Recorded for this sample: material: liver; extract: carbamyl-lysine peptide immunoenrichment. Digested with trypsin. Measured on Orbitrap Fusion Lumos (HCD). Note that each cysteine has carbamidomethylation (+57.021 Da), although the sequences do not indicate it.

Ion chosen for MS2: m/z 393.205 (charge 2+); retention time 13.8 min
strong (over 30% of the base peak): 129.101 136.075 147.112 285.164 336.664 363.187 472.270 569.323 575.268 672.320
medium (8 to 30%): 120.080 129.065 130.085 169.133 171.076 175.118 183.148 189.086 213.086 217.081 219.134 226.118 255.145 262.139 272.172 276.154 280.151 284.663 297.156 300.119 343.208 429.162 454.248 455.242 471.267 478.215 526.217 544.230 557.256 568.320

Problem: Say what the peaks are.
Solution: 147.11 (y1), 276.15 (y2), 363.19 (y3), 478.22 (y4), 575.27 (y5), 672.32 (y6), 336.66 (y6^2), 129.10 (y1-18), 130.09 (y1-17), 557.26 (y5-18), 183.15 (a2), 300.12 (int(PDS)), 429.16 (int(PDSE)), 526.22 (int(PPDSE))

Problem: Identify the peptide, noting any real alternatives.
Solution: {"IPPDSEK": "firm"}